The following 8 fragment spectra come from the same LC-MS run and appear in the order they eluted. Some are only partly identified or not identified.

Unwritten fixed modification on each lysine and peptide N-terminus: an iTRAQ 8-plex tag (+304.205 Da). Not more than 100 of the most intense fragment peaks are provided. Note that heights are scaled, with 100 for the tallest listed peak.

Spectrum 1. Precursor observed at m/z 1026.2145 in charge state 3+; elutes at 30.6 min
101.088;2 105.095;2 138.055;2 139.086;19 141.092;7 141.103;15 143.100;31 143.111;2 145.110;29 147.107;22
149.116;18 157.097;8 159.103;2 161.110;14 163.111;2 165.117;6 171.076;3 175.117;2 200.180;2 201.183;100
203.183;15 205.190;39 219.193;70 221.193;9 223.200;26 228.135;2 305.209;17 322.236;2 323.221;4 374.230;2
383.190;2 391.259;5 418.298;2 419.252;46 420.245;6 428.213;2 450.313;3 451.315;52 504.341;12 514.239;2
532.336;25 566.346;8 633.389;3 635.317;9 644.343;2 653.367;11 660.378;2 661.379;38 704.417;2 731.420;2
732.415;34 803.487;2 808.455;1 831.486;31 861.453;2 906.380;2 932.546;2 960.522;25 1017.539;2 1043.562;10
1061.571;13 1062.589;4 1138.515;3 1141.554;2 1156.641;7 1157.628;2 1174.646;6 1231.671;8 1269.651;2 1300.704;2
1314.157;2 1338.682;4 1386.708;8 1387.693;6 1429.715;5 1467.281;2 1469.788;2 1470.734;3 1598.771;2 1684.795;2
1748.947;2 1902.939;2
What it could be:
#1 NLEPERIIGATDSSGELM[+15.9949]FLMK as its M+1 isotope [weak, 55%]
#2 NLEPERIIGATDSSGELMFLM[+15.9949]K as its M+1 isotope [very weak, 15%]
These differ only in where the modification sits.
Measured neutral mass: 3075.622 Da (M+1 peak)
Assignments (top candidate):
| m/z | ion |
|---|---|
| 451.32 | y1+ |
| 419.25 | b1+ |
| 661.38 | b3+ |
| 532.34 | b2+ |
| 305.21 | tag ion |
| 504.34 | a2+ |
| 1043.56 | b6+ |
| 1231.67 | y7+ |
| 1156.64 | b7+ |
| 391.26 | a1+ |
| 633.39 | a3+ |
| 1902.94 | y15-NH3+ |
| 644.34 | b3-NH3+ |

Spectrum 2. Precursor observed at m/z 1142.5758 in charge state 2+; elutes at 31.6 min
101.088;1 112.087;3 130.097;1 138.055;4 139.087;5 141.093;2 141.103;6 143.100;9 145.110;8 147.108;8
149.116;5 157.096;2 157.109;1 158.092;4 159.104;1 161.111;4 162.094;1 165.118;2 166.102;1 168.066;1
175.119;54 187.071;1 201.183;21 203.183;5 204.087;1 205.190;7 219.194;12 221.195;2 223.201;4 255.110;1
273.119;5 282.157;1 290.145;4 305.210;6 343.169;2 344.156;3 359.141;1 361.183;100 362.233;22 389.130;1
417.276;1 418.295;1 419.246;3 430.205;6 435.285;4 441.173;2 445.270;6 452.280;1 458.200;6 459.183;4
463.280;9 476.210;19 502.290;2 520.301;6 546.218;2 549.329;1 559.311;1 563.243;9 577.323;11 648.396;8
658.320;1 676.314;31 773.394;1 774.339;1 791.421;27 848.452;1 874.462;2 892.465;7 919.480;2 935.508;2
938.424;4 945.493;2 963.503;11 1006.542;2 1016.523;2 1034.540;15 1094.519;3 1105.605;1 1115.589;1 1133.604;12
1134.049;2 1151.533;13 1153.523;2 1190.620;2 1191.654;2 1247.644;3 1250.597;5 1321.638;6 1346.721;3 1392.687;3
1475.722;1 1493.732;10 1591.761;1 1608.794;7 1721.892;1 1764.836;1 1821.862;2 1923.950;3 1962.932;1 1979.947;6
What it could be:
#1 GTGGVDTAAVGGVFDISN[+0.9840]ADR [very strong, 99%]
Explained intensity: 75%
Measured neutral mass: 2283.137 Da
Assignments:
| m/z | ion |
|---|---|
| 361.18 | y3+ |
| 175.12 | y1+ |
| 676.31 | y6+ |
| 791.42 | b6+ |
| 362.23 | b1+ |
| 476.21 | y4+ |
| 1034.54 | b9+ |
| 1151.53 | y11+ |
| 1133.60 | b10+ |
| 577.32 | b4+ |
| 963.50 | b8+ |
| 1493.73 | y15+ |
| 563.24 | y5+ |
| 463.28 | b2+ |
| 1608.79 | b15+ |
| 892.47 | b7+ |
| 520.30 | b3+ |
| 458.20 | y4-H2O+ |
| 305.21 | tag ion |
| 1321.64 | y13+ |
| 445.27 | b2-H2O+ |
| 273.12 | y2-NH3+ |
| 1250.60 | y12+ |
| 158.09 | y1-NH3+ |
| 459.18 | y4-NH3+ |
| 435.29 | a2+ |
| 938.42 | y8+ |
| 290.15 | y2+ |
| 1923.95 | b18+ |
| 1392.69 | y14+ |
| 112.09 | imm(R-NH3) |
| 344.16 | y3-NH3+ |
| 1094.52 | y10+ |
| 1247.64 | b12+ |
| 1346.72 | b13+ |
| 1821.86 | y19+ |
| 1190.62 | b11+ |
| 1134.05 | precursor-NH3++ |
| 546.22 | y5-NH3+ |
| 945.49 | b8-H2O+ |
| 874.46 | b7-H2O+ |
| 935.51 | a8+ |
| 157.10 | int GV |
| 343.17 | y3-H2O+ |
| 502.29 | b3-H2O+ |
| 1016.52 | b9-H2O+ |
| 1006.54 | a9+ |
| 658.32 | y6-H2O+ |
| 1115.59 | b10-H2O+ |
| 187.07 | int N[+0.9840]A |
| 549.33 | a4+ |
| 389.13 | int SN[+0.9840]AD |
| 1764.84 | y18+ |
| 559.31 | b4-H2O+ |
| 157.11 | y1-H2O+ |
| 1475.72 | y15-H2O+ |
| 1721.89 | b16+ |

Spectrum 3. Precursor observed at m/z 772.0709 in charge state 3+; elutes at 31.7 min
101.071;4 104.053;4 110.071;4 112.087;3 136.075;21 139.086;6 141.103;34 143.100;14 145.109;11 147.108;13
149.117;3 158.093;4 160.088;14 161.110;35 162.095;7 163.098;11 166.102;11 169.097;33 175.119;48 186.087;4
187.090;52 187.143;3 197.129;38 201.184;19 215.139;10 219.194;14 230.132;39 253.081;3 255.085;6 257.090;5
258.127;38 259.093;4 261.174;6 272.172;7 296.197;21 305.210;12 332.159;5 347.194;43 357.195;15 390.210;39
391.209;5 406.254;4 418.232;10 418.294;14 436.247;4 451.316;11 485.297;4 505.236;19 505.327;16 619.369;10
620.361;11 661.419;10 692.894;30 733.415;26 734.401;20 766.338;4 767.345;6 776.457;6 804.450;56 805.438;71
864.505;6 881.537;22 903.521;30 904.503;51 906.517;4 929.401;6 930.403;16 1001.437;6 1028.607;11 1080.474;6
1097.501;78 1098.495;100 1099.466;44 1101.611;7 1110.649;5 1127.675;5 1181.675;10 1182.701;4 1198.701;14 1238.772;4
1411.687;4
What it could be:
#1 TVNNAVITVPAYFN[+0.9840]DSQR [strong, 90%]
Explained intensity: 31%
Protein's organism: Acanthochromis polyacanthus
Measured neutral mass: 2313.191 Da
Assignments:
| m/z | ion |
|---|---|
| 1098.50 | y9+ |
| 804.45 | b5+ |
| 175.12 | y1+ |
| 390.21 | y3+ |
| 903.52 | b6+ |
| 733.42 | b4+ |
| 136.08 | imm(Y) |
| 505.24 | y4+ |
| 930.40 | y7+ |
| 505.33 | b2+ |
| 1198.70 | b9-H2O+ |
| 619.37 | b3+ |
| 767.35 | y6+ |
| 1080.47 | y9-H2O+ |
| 1001.44 | y8+ |
| 776.46 | a5+ |
| 332.16 | int PAY |
| 158.09 | y1-NH3+ |
| 406.25 | b1+ |
| 1411.69 | y12+ |
| 101.07 | imm(Q) |
| 112.09 | imm(R-NH3) |

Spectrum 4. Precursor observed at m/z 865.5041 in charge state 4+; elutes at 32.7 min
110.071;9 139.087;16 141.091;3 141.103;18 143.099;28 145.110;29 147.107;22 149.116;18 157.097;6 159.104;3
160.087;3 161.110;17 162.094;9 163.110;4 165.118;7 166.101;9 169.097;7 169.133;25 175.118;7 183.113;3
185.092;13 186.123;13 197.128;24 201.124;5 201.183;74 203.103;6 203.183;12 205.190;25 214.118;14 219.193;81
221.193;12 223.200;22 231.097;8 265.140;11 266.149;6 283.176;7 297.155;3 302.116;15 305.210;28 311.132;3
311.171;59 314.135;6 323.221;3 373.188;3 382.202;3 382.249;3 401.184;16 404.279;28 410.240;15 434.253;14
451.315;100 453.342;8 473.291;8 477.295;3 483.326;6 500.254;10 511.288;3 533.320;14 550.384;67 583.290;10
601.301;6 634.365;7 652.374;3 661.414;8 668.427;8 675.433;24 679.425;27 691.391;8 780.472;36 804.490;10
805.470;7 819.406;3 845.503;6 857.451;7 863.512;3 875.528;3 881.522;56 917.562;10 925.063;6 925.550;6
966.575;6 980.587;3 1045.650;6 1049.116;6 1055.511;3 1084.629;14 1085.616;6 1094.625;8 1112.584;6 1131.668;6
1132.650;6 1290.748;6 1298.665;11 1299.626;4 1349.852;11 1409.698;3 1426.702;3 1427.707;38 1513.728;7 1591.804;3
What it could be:
#1 VETGILKPGM[+15.9949]VVTFAPVNVTTEVK as its M+1 isotope [strong, 95%]
Explained intensity: 43%
Measured neutral mass: 3457.987 Da (M+1 peak)
Assignments:
| m/z | ion |
|---|---|
| 451.32 | y1+ |
| 550.38 | y2+ |
| 311.17 | int PVN |
| 881.52 | y5+ |
| 780.47 | y4+ |
| 305.21 | tag ion |
| 404.28 | b1+ |
| 679.43 | y3+ |
| 675.43 | b7++ |
| 401.18 | int PGM[+15.9949]V |
| 410.24 | int PVNV |
| 302.12 | int PGM[+15.9949] |
| 1084.63 | b15++ |
| 533.32 | b2+ |
| 1349.85 | b7+ |
| 917.56 | b6+ |
| 500.25 | int PGM[+15.9949]VV |
| 691.39 | b4+ |
| 1094.63 | y7+ |
| 661.41 | y3-H2O+ |
| 634.37 | b3+ |
| 925.06 | b12++ |
| 601.30 | int PGM[+15.9949]VVT |
| 966.58 | b13-H2O++ |
| 1290.75 | y9+ |
| 1049.12 | b14++ |
| 980.59 | y6+ |
| 875.53 | b11++ |
| 511.29 | int PVNVT |
| 863.51 | y5-H2O+ |

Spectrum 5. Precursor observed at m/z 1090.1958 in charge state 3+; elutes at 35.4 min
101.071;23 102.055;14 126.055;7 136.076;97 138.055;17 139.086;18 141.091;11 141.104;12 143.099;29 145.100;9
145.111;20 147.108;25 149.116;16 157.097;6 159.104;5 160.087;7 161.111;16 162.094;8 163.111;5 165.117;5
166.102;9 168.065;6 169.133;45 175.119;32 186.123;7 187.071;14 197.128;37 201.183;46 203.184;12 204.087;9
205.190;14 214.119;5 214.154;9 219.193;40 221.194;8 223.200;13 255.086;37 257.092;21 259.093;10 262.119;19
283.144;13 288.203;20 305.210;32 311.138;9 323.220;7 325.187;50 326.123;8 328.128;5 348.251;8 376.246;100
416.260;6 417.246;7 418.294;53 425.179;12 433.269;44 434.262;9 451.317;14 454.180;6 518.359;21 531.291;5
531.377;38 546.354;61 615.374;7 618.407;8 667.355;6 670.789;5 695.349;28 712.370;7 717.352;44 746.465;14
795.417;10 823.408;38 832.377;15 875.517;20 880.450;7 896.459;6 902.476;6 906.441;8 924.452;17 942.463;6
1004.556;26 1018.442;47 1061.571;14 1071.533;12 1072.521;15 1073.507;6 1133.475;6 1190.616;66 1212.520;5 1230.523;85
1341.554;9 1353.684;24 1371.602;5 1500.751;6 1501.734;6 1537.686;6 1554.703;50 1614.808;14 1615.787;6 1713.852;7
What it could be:
#1 LLSQEEGEYFNVPVQPDGEDGNEELR as its M+1 isotope [very strong, 98%]
Explained intensity: 44%
Measured neutral mass: 3267.566 Da (M+1 peak)
Assignments:
| m/z | ion |
|---|---|
| 136.08 | imm(Y) |
| 1230.52 | y11+ |
| 1190.62 | b8+ |
| 418.29 | b1+ |
| 325.19 | int PVQ |
| 1554.70 | y14+ |
| 1018.44 | y9+ |
| 717.35 | y6+ |
| 531.38 | b2+ |
| 305.21 | tag ion |
| 175.12 | y1+ |
| 1004.56 | b6+ |
| 1353.68 | b9+ |
| 101.07 | imm(Q) |
| 875.52 | b5+ |
| 288.20 | y2+ |
| 832.38 | y7+ |
| 746.47 | b4+ |
| 102.06 | imm(E) |
| 1061.57 | b7+ |
| 1614.81 | b11+ |
| 425.18 | int YFN |
| 1341.55 | y12-NH3+ |
| 618.41 | b3+ |
| 417.25 | y3+ |
| 1713.85 | b12+ |
| 1133.48 | y10+ |
| 1537.69 | y14-NH3+ |
| 1500.75 | b10+ |
| 1212.52 | y11-H2O+ |
| 670.79 | y12-H2O++ |

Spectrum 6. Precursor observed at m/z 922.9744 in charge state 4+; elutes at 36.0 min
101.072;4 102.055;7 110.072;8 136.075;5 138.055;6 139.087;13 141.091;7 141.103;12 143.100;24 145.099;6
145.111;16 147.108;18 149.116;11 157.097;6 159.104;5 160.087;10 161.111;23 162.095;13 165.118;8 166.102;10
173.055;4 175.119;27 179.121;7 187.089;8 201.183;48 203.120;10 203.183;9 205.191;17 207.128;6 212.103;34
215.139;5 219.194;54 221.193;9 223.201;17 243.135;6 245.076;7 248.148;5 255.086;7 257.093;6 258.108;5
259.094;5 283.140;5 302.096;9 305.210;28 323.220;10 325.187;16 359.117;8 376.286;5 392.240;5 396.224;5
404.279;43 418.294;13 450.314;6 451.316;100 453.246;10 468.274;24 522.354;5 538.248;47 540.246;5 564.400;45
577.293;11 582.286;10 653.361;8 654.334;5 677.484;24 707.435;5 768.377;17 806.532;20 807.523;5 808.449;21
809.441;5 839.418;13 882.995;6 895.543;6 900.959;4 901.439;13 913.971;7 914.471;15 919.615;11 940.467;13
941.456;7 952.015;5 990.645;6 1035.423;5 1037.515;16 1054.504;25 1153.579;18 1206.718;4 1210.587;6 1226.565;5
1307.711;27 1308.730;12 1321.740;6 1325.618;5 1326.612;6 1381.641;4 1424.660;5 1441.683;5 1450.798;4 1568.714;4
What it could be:
#1 YGQDATNVGDEGGFAPNIQEN[+0.9840]SEALELIK [moderate, 65%]
#2 YGQDATNVGDEGGFAPNIQENSEALELIK as its M+1 isotope [very weak, 20%]
#3 YGQDATNVGDEGGFAPN[+0.9840]IQENSEALELIK [very weak, 5%]
Deamidation and a 13C precursor both add about 1 Da.
Measured neutral mass: 3687.868 Da
Assignments (top candidate):
| m/z | ion |
|---|---|
| 451.32 | y1+ |
| 564.40 | y2+ |
| 305.21 | tag ion |
| 1054.50 | b7+ |
| 677.48 | y3+ |
| 468.27 | b1+ |
| 806.53 | y4+ |
| 1153.58 | b8+ |
| 768.38 | b4+ |
| 325.19 | int PNI |
| 839.42 | b5+ |
| 940.47 | b6+ |
| 919.62 | y5+ |
| 453.25 | int PNIQ |
| 582.29 | int PNIQE |
| 302.10 | int GDE |
| 653.36 | b3+ |
| 359.12 | int GDEG |
| 102.06 | imm(E) |
| 1321.74 | y9+ |
| 1210.59 | b9+ |
| 1326.61 | b10+ iso1 |
| 990.65 | y6+ |
| 396.22 | int APNI |
| 952.02 | y14++ |
| 1325.62 | b10+ |
| 136.08 | imm(Y) |
| 283.14 | int APN |
| 1568.71 | b13+ |
| 101.07 | imm(Q) |
| 1206.72 | y8+ |
| 1450.80 | y10+ |

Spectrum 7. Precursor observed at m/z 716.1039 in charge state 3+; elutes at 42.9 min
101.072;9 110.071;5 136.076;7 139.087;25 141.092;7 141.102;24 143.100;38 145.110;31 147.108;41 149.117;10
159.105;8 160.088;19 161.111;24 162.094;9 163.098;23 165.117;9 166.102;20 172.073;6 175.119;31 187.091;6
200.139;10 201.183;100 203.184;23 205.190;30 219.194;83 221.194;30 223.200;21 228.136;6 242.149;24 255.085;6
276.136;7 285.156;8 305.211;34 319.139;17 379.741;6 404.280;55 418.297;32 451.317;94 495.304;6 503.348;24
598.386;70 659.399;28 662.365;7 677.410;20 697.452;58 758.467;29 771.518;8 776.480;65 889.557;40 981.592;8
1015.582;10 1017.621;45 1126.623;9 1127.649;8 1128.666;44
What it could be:
#1 VVSSVLQFGNIVFK as its M+1 isotope [very strong, 99%]
Explained intensity: 48%
Measured neutral mass: 2145.290 Da (M+1 peak)
Assignments:
| m/z | ion |
|---|---|
| 451.32 | y1+ |
| 598.39 | y2+ |
| 776.48 | b5+ |
| 697.45 | y3+ |
| 404.28 | b1+ |
| 1017.62 | b7+ |
| 1128.67 | y7+ |
| 889.56 | b6+ |
| 305.21 | tag ion |
| 758.47 | b5-H2O+ |
| 659.40 | b4-H2O+ |
| 503.35 | b2+ |
| 242.15 | int LQ |
| 677.41 | b4+ |
| 319.14 | int FGN |
| 101.07 | imm(Q) |
| 981.59 | y6+ |
| 285.16 | int GNI |
| 276.14 | int QF |
| 172.07 | int GN |

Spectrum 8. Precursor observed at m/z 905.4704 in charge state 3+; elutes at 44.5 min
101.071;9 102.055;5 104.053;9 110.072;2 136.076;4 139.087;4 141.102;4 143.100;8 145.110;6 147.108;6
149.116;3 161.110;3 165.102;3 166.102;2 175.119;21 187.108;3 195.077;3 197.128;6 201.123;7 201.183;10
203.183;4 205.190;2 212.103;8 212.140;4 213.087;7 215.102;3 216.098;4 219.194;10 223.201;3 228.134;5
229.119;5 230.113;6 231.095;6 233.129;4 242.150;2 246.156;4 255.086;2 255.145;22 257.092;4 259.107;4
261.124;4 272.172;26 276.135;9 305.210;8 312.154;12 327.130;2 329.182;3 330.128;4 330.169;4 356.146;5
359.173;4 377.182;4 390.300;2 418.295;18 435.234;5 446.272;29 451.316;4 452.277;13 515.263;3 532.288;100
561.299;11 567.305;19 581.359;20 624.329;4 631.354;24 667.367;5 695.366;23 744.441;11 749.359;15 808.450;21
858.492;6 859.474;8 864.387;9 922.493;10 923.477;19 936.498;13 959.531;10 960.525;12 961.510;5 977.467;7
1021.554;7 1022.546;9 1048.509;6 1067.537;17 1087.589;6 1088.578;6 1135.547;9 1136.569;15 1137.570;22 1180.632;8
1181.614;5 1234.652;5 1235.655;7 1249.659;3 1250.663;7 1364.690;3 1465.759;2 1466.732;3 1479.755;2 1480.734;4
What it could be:
#1 FDGALN[+0.9840]VDLTEFQTNLVPYPR [strong, 95%]
Explained intensity: 57%
Measured neutral mass: 2713.389 Da
Assignments:
| m/z | ion |
|---|---|
| 532.29 | y4+ |
| 272.17 | y2+ |
| 631.35 | y5+ |
| 695.37 | b4+ |
| 1137.57 | b8+ |
| 255.15 | y2-NH3+ |
| 175.12 | y1+ |
| 808.45 | b5+ |
| 923.48 | b6+ |
| 567.31 | b2+ |
| 452.28 | b1+ |
| 312.15 | int DLT-H2O |
| 744.44 | y6+ |
| 959.53 | y8+ |
| 276.14 | int FQ |
| 1022.55 | b7+ |
| 101.07 | imm(Q) |
| 212.10 | int QT-H2O |
| 305.21 | tag ion |
| 1235.66 | y10+ iso1 |
| 201.12 | int LN[+0.9840]-CO |
| 1250.66 | b9+ |
| 230.11 | int QT |
| 197.13 | int VP |
| 1087.59 | y9+ |
| 1234.65 | y10+ |
| 228.13 | int NL |
| 102.06 | imm(E) |
| 435.23 | y3+ |
| 667.37 | a4+ |
| 229.12 | int LN[+0.9840] |
| 136.08 | imm(Y) |
| 330.13 | int N[+0.9840]VD |
| 624.33 | b3+ |
| 1480.73 | b11+ |
| 359.17 | int FQT-H2O |
| 233.13 | int PY-CO |
| 377.18 | int FQT |
| 216.10 | int TN |
| 261.12 | int PY |
| 330.17 | int DLT |
| 515.26 | y4-NH3+ |
| 329.18 | int TNL |
| 187.11 | int N[+0.9840]V-CO |
| 215.10 | int N[+0.9840]V |
| 242.15 | int GAL |

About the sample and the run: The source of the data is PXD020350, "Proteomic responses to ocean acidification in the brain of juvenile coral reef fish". The sample was taken from Acanthochromis polyacanthus. Experimental condition: material: whole brain; time: juvenile, 5 weeks old; extract: protein, tryptic peptides, SCX fractionated; mixed channels: control and elevated CO2 (short-term, long-term, inter-generational) for sensitive and tolerant parental phenotypes. The peptides result from digestion with trypsin. Data were collected on Q Exactive HF.